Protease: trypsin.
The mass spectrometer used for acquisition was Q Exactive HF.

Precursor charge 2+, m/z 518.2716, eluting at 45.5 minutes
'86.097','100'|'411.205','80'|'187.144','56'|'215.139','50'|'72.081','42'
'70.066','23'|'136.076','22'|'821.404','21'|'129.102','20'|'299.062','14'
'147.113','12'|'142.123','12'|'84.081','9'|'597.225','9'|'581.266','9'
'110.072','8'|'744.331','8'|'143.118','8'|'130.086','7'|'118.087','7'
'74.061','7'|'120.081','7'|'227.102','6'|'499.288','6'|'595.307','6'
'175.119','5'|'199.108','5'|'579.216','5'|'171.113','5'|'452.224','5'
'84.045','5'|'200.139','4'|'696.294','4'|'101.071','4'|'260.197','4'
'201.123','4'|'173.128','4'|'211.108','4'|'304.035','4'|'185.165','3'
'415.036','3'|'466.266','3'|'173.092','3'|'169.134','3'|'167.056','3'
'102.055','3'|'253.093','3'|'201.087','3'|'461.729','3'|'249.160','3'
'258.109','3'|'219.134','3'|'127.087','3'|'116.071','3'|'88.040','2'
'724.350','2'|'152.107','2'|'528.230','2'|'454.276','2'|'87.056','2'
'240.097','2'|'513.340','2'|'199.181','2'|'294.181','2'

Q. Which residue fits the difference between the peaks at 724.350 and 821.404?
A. gap=97.054; residue=proline (P); residue mass=97.053

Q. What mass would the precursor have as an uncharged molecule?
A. Neutral mass = 2 × (m/z − 1.00728) = 1034.529 Da.

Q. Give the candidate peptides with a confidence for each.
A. ITPEEATFK, 0.99

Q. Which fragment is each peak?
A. 147.11: y1; 294.18: y2; 466.27: y4; 595.31: y5; 724.35: y6; 821.40: y7; 411.21: y7++; 461.73: y8++; 215.14: b2; 129.10: y1-H2O; 130.09: y1-NH3; 187.14: a2; 171.11: internal-TP-CO; 173.09: internal-AT; 199.11: internal-TP; 201.09: internal-EA; 227.10: internal-PE; 528.23: internal-PEEAT; 70.07: P immonium; 74.06: T immonium; 84.05: E-H2O immonium; 84.08: K-NH3 immonium; 86.10: L/I immonium; 102.06: E immonium; 120.08: F immonium

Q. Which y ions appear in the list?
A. y1, y2, y4, y5, y6, y7 and y8.

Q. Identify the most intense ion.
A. The identity of the m/z 86.097 peak is L/I immonium: the immonium ion of leucine or isoleucine.